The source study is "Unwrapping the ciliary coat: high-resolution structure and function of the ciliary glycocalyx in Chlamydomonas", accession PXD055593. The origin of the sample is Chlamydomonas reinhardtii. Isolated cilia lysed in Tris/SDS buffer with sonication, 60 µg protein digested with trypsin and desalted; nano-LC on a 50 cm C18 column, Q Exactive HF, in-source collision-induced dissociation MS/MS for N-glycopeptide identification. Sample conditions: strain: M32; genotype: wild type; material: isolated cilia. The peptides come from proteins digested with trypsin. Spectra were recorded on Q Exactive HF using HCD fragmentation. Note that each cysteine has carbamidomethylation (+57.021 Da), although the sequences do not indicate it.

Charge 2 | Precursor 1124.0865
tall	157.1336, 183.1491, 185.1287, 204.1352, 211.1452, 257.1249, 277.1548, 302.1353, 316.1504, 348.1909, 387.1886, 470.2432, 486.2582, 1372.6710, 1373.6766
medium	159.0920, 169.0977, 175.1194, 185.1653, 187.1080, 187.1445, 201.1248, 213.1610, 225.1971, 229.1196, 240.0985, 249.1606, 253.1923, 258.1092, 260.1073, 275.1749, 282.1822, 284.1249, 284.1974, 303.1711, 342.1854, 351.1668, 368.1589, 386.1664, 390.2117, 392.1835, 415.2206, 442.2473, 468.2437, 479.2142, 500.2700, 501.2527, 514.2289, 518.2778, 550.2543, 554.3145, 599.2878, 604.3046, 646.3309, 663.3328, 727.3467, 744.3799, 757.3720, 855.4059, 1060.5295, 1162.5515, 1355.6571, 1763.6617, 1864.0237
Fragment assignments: {"y(2)+": 204.1352, "y(3)+": 390.2117, "y(4)+": 518.2778, "y(5)+": 646.3309, "y(11)+": 1372.6710, "b(2)+": 185.1287, "b(3)+": 284.1974, "b(5)+": 486.2582, "y(2)-NH3+": 187.1080, "y(4)-NH3+": 501.2527, "y(6)-NH3+": 757.3720, "y(11)-NH3+": 1355.6571, "b(5)-H2O+": 468.2437, "a(2)+": 157.1336, "int. VSD-H2O": 284.1249, "int. VSD": 302.1353, "int. SDL": 316.1504, "int. PIM": 342.1854, "int. QEQ-H2O": 368.1589, "int. QEQ": 386.1664, "int. DLY": 392.1835, "int. IVSD": 415.2206, "int. PIMQ": 470.2432, "int. SDLY": 479.2142, "int. QEQQ": 514.2289, "int. PIMQE": 599.2878, "int. PIMQEQ": 727.3467, "imm(W)": 159.0920, "y(11)+ M+1": 1373.6766}
Peptide: AIVSDLYLPIMQEQQQWGK - 0.99
PTMs: none
Formula: C102H159N25O30S
Theoretical neutral mass: 2246.1405 Da
Bonds covered: 8 of 18
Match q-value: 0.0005
Order not shown by the fragments: A1-I2, S4-D5, L6-L8, P9-Q14, G18-K19